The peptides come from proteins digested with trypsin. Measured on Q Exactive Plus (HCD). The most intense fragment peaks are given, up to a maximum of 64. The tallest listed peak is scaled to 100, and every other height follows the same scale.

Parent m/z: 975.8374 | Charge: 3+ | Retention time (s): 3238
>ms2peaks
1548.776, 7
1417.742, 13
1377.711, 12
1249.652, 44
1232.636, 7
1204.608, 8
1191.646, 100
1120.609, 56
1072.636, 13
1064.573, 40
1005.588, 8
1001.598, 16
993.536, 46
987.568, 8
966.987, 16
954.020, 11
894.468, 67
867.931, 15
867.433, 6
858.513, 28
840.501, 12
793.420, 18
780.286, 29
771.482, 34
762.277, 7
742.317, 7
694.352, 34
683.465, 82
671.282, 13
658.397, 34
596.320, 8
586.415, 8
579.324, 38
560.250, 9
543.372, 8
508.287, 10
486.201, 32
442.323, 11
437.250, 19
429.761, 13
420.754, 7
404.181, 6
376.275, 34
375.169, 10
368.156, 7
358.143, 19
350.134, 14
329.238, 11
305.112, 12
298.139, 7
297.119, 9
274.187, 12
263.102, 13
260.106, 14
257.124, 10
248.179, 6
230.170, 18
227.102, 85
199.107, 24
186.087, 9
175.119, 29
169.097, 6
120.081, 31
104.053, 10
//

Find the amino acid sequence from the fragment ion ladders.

For the precursor at m/z 975.8374 in charge state 3+, the neutral mass is 2924.490 Da.

We read the y series from the C-terminus, starting from water plus a proton (19.018):
y1 175.119: +156.101 = R
y2 274.187: +99.068 = V
y3 437.250: +163.063 = Y
y4 508.287: +71.037 = A
y5 579.324: +71.037 = A
y6 694.352: +115.028 = D
y7 793.420: +99.068 = V
y8 894.468: +101.048 = T
y9 993.536: +99.068 = V
y10 1064.573: +71.037 = A
y12 1249.652: +185.079 = perhaps A + N, or G + Q (order unknown)
y13 1377.711: +128.059 = Q
From the end of the y ladder to the whole peptide (MH+): 1547.79 = a gap, not read here

b ions, from the N-terminus, starting at a proton (1.007):
b1 329.238: +328.231 = V with the terminal +229.16
b2 442.323: +113.085 = L/I
b3 543.372: +101.049 = T
b4 658.397: +115.025 = D
b5 771.482: +113.085 = L/I
b6 858.513: +87.031 = S
b7 1005.588: +147.075 = F
b8 1120.609: +115.021 = D
b9 1191.646: +71.037 = A
b11 1417.742: +226.096 = perhaps E + P (order unknown)
b12 1548.776: +131.034 = M

Partial sequence: [+229.1629]-VLTDLSFDA[gap 226.096]MQ[gap 185.079]AVTVDAAYVR. L = Leu or Ile.

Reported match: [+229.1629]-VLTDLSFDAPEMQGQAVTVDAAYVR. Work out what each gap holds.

- PE: calculated 226.095, observed 226.096
- GQ: calculated 185.080, observed 185.079
Peptide mass: 2924.479 Da (calculated).

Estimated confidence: confident
Assignments: 175.119 is y1; 274.187 is y2; 437.250 is y3; 508.287 is y4; 579.324 is y5; 694.352 is y6; 793.420 is y7; 894.468 is y8; 993.536 is y9; 1064.573 is y10; 1249.652 is y12; 1377.711 is y13; 867.931 is y16^2; 329.238 is b1; 442.323 is b2; 543.372 is b3; 658.397 is b4; 771.482 is b5; 858.513 is b6; 1005.588 is b7; 1120.609 is b8; 1191.646 is b9; 1417.742 is b11; 1548.776 is b12; 1232.636 is y12-17; 840.501 is b6-18; 987.568 is b7-18; 169.097 is internal AP; 186.087 is internal QG; 199.107 is internal PE-28; 227.102 is internal PE; 257.124 is internal GQA; 260.106 is internal MQ; 263.102 is internal FD; 298.139 is internal APE; 350.134 is internal SFD; 358.143 is internal PEM; 486.201 is internal PEMQ; 671.282 is internal PEMQGQ; 104.053 is imm. M; 120.081 is imm. F; 230.170 is tag ion